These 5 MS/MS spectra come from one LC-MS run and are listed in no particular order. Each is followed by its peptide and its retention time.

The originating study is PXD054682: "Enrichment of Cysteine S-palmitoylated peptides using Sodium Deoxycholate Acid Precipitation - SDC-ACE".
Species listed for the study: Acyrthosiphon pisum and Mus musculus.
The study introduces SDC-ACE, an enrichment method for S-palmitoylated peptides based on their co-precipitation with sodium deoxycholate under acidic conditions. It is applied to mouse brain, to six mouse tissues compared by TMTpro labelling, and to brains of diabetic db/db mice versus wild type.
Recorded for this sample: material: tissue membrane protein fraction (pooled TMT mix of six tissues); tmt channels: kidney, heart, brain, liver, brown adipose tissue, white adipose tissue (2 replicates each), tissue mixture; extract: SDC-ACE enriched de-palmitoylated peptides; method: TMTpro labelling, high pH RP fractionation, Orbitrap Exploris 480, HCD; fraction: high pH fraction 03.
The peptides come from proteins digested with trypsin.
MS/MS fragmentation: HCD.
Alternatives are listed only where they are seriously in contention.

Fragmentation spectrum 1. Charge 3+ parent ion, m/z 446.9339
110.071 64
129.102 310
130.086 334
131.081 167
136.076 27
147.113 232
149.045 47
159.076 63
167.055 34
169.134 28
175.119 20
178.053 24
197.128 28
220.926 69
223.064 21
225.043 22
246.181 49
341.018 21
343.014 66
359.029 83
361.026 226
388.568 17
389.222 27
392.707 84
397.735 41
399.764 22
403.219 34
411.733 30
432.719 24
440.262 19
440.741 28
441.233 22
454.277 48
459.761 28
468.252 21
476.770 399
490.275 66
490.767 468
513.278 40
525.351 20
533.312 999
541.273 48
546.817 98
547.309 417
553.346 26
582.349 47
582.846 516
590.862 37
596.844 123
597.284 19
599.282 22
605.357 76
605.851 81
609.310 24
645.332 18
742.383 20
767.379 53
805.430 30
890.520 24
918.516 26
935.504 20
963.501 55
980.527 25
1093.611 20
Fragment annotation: 129.102 (y1-18) | 130.086 (y1-17) | 131.081 (a2) | 147.113 (y1) | 159.076 (b2) | 246.181 (y2) | 392.707 (b7^2) | 399.764 (y7^2) | 432.719 (b8-17^2) | 440.262 (int(SRPV)) | 441.233 (b8^2) | 490.767 (b9^2) | 513.278 (a5) | 541.273 (b5) | 547.309 (b10^2) | 582.349 (y10-17^2) | 590.862 (y10^2) | 596.844 (b11^2) | 767.379 (b7-17) | 963.501 (b9-17) | 980.527 (b9) | 1093.611 (b10)
Top hit: SAPRESRPVIVK
Reliability: 99%
RT (min): 26.7

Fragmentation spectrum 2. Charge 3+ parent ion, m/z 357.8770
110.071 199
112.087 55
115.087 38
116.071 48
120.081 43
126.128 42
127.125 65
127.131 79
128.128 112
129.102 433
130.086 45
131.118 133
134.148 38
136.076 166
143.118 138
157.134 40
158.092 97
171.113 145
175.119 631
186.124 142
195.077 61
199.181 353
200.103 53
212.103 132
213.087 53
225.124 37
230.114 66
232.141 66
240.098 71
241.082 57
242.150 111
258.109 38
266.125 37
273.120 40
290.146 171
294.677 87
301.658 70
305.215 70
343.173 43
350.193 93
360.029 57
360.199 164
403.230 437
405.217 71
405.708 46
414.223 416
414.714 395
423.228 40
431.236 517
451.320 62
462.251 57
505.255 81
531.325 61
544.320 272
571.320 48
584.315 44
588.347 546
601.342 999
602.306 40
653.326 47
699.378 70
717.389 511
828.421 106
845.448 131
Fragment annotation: 112.087 (imm R-17) | 158.092 (y1-17) | 175.119 (y1) | 186.124 (int(GK)) | 199.181 (a2) | 230.114 (int(QE-28)) | 240.098 (int(QE-18)) | 242.150 (int(IQ)) | 258.109 (int(QE)) | 273.120 (y2-17) | 290.146 (y2) | 294.677 (y5^2) | 350.193 (y6-18^2) | 403.230 (y3) | 414.223 (y7-18^2) | 414.714 (y7-17^2) | 423.228 (y7^2) | 531.325 (y4) | 571.320 (y5-17) | 588.347 (y5) | 699.378 (y6-18) | 717.389 (y6) | 828.421 (y7-17) | 845.448 (y7)
Top hit: LIQEGKLDR
Reliability: 99%
Probable co-eluting peptide: LGLAQGR, charge 2, m/z 357.72; its peaks: 171.113 (b2) | 232.141 (y2) | 360.199 (y3) | 431.236 (y4) | 544.320 (y5) | 601.342 (y6)
RT (min): 30.8

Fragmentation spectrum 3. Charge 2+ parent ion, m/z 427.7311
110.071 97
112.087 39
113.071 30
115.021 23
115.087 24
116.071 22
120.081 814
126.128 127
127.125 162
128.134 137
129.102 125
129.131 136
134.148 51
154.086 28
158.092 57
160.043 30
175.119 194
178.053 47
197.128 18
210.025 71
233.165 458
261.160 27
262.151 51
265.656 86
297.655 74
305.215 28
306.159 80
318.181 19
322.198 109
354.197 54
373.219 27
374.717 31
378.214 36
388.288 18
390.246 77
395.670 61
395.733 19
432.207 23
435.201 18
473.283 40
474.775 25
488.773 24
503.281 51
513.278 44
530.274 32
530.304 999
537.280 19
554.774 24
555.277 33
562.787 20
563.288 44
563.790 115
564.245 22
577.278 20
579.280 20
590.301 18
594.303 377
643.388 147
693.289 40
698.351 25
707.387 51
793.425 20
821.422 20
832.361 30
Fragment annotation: 112.087 (imm R-17) | 120.081 (imm F) | 158.092 (y1-17) | 175.119 (y1) | 233.165 (a2) | 261.160 (b2) | 262.151 (y2) | 265.656 (y5-64^2) | 297.655 (y5^2) | 318.181 (b3) | 322.198 (y6-64^2) | 354.197 (y6^2) | 373.219 (y3-17) | 390.246 (y3) | 395.733 (precursor-64^2) | 473.283 (y4-64) | 530.304 (y5-64) | 537.280 (y4) | 577.278 (y5-17) | 594.303 (y5) | 643.388 (y6-64) | 707.387 (y6)
Top hit: FIGM(+15.99)KSR
Reliability: 99%
RT (min): 18.5

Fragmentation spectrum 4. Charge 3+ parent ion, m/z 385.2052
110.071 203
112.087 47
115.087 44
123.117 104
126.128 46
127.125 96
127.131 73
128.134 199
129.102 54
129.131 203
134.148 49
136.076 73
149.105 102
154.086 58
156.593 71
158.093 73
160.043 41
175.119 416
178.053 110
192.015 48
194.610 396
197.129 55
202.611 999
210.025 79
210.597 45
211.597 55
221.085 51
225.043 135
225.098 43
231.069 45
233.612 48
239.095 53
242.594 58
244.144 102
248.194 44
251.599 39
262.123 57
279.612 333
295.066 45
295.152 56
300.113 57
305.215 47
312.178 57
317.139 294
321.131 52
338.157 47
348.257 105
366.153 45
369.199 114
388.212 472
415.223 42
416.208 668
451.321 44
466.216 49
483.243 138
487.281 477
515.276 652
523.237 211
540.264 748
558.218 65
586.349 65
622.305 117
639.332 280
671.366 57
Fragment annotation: 110.071 (imm H) | 112.087 (imm R-17) | 156.593 (y2^2) | 158.093 (y1-17) | 175.119 (y1) | 233.612 (y4-17^2) | 262.123 (y5-17^2) | 295.152 (y2-17) | 300.113 (b2-17) | 312.178 (y2) | 317.139 (b2) | 366.153 (int(GNGH)) | 369.199 (y3) | 388.212 (a3) | 416.208 (b3) | 466.216 (y4-17) | 483.243 (y4) | 487.281 (a4) | 515.276 (b4) | 523.237 (y5-17) | 540.264 (y5) | 622.305 (y6-17) | 639.332 (y6) | 671.366 (b6)
Top hit: RC(+57.02)VVVGNGHR
Reliability: 99%
RT (min): 14.6

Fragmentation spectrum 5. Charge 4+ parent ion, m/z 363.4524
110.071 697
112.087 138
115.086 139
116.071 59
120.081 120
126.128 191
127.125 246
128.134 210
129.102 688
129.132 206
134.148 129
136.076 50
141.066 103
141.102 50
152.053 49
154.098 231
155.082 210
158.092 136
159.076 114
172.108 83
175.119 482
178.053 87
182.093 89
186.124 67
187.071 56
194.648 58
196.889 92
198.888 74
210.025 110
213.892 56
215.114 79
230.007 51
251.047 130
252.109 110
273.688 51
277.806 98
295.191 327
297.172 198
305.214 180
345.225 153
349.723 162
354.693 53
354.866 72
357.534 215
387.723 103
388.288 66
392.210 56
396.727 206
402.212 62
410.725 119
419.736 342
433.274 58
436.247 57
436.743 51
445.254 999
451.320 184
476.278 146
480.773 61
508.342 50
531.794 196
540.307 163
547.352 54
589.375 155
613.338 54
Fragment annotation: 110.071 (imm H) | 112.087 (imm R-17) | 158.092 (y1-17) | 175.119 (y1) | 186.124 (b2) | 345.225 (y3) | 419.736 (y7^2) | 476.278 (y8^2) | 531.794 (y9-17^2) | 540.307 (y9^2)
Top hit: GKGEQIAREHGIR
Reliability: 99%
RT (min): 22.2